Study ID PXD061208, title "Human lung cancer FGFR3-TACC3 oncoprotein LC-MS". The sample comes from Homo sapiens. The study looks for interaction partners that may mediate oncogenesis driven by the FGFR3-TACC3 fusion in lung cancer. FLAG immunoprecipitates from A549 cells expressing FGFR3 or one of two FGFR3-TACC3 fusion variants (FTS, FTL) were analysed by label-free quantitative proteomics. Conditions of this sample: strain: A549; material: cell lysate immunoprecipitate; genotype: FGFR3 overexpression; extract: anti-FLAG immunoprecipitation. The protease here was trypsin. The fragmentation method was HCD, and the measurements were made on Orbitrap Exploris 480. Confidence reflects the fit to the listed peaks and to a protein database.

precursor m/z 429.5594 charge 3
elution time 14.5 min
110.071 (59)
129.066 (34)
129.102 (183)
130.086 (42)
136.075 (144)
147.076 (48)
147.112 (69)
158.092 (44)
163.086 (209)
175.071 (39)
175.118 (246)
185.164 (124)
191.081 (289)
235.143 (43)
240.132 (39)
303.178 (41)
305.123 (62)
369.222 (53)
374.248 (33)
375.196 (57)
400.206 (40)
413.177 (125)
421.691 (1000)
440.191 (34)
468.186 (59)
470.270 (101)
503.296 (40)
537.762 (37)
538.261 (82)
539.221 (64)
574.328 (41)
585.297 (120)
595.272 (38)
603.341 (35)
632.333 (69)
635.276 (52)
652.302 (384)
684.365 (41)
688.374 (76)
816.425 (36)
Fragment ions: 175.118 y(1), 374.248 y(3), 503.296 y(4), 574.328 y(5), 688.374 y(6), 816.425 y(7), 537.762 y(9)++, 158.092 y(1)-NH3, 400.206 y(7)-NH3++, 185.164 a(2)
Possible sequences:
  LVEEQNAEKAR (confidence 0.99)
Modified residues: none
Theoretical neutral mass: 1285.6626 Da
Error: -4.9 ppm
Share of listed intensity explained: 17%
Bond coverage: 7 of 10
Protein match: DnaJ homolog subfamily C member 21 (DNAJC21, Q5F1R6)
Residues: 223-233
Protein's organism: Homo sapiens
Observed mass: 1285.656 Da
Stretches of unproven order: L1-V2, K9-A10